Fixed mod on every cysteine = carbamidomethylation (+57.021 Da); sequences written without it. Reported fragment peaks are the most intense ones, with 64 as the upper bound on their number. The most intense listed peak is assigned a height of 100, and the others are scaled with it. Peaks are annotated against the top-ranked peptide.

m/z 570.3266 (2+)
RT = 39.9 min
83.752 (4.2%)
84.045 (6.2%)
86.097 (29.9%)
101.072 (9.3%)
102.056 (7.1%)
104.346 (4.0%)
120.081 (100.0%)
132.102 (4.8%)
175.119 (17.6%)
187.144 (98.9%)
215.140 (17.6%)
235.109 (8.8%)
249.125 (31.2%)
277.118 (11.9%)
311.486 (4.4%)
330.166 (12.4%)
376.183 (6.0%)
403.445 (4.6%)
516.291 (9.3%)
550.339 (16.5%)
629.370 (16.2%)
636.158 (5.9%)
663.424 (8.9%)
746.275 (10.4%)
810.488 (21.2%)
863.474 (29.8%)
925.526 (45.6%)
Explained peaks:
imm(F): 120.081
a2+: 187.144
y7+: 925.526
imm(L/I): 86.097
y6+: 810.488
y1+: 175.119
b2+: 215.140
y4+: 550.339
b3+: 330.166
y5+: 663.424
Sequence: TLDFLYVLR
Certainty: almost certain, 99%
Modifications: none | Mass error: +0.0 ppm | Matched intensity: 68% | From protein: Rhoptry protein ROP5 (TGVEG_308090, V4Z6U4) | Organism: Toxoplasma gondii | Neutral mass: 1138.639 Da | Order taken from the database: T1-L2, Y6-L8

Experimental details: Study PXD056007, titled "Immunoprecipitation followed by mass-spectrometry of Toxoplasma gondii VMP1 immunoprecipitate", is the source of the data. This one is from Toxoplasma gondii RH. Recorded for this sample: strain: RH TIR1; material: tachyzoites grown in human foreskin fibroblasts; genotype: VMP1 auxin-inducible degron, HA-tagged; treatment: no auxin (IAA); time: 48 h post-infection; extract: anti-HA immunoprecipitate. Digest: trypsin. The peptide ions were fragmented by HCD; the mass spectrometer was Q Exactive HF.